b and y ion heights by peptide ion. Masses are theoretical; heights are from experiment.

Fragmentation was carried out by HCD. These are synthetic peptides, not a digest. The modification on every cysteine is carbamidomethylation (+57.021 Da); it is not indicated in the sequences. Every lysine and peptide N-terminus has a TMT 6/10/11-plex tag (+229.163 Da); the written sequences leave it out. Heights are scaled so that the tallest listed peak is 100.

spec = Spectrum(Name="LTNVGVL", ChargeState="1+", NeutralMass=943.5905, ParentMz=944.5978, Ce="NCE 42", mz=[231.170, 343.254, 444.302, 558.345, 657.413, 714.435, 813.503], int=[13, 100, 61, 100, 18, 24, 2], label=["y2+", "b1+", "b2+", "b3+", "b4+", "b5+", "b6+"])

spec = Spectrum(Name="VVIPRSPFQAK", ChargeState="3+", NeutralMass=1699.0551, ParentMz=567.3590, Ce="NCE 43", mz=[329.239, 376.276, 397.776, 410.250, 428.307, 441.292, 447.313, 453.766, 531.817, 541.391, 563.353, 575.371, 580.343, 627.382, 636.885, 662.901, 686.419, 722.440, 819.493, 906.525, 1159.678, 1272.763], int=[62, 58, 28, 5, 100, 5, 56, 2, 1, 97, 3, 36, 20, 7, 10, 2, 23, 18, 24, 13, 5, 1], label=["b1+", "y1+", "b5++", "y5++", "b2+", "b6++", "y2+", "y6++", "y7++", "b3+", "b8++", "y3+", "y8++", "b9++", "y9++", "b10++", "y10++", "y4+", "y5+", "y6+", "y8+", "y9+"])

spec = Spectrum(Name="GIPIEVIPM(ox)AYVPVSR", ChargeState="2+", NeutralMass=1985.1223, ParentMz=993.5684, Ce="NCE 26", mz=[175.119, 262.151, 287.192, 400.276, 458.272, 497.328, 557.341, 610.413, 720.404, 739.455, 791.441, 793.934, 838.524, 850.476, 951.608, 1035.529, 1148.613, 1247.682, 1376.724, 1429.796, 1489.808, 1528.865, 1586.861], int=[4, 1, 6, 100, 14, 1, 2, 7, 2, 11, 1, 4, 12, 2, 33, 28, 6, 5, 4, 1, 1, 5, 36], label=["y1+", "y2+", "b1+", "b2+", "y4+", "b3+", "y5+", "b4+", "y6+", "b5+", "y7+", "y14++", "b6+", "y15++", "b7+", "y9+", "y10+", "y11+", "y12+", "b11+", "y13+", "b12+", "y14+"])